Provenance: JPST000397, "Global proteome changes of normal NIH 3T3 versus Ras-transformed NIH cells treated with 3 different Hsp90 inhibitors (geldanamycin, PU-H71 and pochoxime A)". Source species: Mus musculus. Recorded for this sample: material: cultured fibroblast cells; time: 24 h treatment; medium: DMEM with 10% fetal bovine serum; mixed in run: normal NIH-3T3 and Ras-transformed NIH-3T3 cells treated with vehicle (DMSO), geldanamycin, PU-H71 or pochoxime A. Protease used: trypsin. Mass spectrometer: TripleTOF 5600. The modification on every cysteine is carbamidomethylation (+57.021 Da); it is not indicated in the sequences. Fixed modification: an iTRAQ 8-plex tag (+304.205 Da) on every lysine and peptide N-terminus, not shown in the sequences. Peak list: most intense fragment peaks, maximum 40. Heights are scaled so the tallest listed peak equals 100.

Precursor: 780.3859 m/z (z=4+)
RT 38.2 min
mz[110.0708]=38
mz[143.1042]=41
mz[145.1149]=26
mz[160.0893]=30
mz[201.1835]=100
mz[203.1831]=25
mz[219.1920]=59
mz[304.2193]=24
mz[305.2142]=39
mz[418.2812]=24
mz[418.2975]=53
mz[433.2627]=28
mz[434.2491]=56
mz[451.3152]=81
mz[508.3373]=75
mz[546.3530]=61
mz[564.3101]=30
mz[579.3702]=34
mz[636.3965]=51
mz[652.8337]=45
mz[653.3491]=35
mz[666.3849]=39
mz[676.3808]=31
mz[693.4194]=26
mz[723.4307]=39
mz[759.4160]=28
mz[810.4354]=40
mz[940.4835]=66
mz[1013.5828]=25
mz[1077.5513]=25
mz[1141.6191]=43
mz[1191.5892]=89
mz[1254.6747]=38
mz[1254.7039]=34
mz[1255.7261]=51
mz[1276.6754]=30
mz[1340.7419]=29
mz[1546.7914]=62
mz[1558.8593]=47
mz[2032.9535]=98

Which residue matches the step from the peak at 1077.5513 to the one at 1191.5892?
Here the gap is 114.0379, a match for asparagine (N) with its residue mass of 114.0429.

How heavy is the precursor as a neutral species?
First m/z − 1.00728, then × 4: 3117.514 Da.

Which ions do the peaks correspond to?
y1 = 451.3152; y2 = 508.3373; y3 = 579.3702; y4 = 636.3965; y5 = 723.4307; b1 = 434.2491; b3 = 676.3808; b5 = 940.4835; b6 = 1077.5513; b7 = 1191.5892; b8 2+ = 652.8337; b10 = 1546.7914; b15 = 2032.9535; b4-H2O = 759.4160; Imm-H = 110.0708

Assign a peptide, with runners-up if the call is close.
EIETYHNLLEGGQEDFESSGAGK (confidence 0.99)

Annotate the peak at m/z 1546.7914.
The identity of the m/z 1546.7914 peak is b10: the first 10 residues (EIETYHNLLE), charge 1+.

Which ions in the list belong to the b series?
b1, b3, b5, b6, b7, b8, b10 and b15.